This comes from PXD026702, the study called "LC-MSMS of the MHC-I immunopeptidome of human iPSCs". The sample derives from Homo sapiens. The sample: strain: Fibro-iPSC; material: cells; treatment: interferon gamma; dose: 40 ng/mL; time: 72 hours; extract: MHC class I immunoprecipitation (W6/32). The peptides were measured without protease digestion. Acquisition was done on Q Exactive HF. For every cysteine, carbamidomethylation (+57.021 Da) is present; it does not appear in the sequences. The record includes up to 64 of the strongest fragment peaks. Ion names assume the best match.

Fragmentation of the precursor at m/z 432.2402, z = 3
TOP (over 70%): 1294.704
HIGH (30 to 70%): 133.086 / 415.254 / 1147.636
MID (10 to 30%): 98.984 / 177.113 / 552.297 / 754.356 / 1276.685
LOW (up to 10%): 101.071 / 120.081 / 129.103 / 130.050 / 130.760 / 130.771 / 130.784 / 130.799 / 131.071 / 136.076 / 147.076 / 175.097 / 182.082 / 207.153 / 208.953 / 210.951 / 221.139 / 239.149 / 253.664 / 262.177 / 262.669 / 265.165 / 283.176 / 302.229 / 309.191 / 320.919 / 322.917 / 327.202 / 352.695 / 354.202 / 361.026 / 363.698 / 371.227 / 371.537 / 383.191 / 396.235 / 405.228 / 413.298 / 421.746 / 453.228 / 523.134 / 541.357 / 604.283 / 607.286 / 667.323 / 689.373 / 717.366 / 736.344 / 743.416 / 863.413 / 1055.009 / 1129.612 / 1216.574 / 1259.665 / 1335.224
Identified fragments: 453.228 (y3), 552.297 (y4), 667.323 (y5), 754.356 (y6), 413.298 (b3), 207.153 (b3²⁺), 541.357 (b4), 743.416 (b6), 421.746 (b7²⁺), 736.344 (y6-H2O), 262.177 (b4-H2O²⁺), 262.669 (b4-NH3²⁺), 363.698 (b6-NH3²⁺), 1294.704 (prec), 101.071 (imm(Q)), 120.081 (imm(F))
Proposed peptide: RKKQSDVMRF [99%]
Modified residues: none
Chemical formula: C55H95N19O15S
Precursor mass error: +0.9 ppm
Intensity explained: 37%
Backbone bonds with an ion: 5 of 9
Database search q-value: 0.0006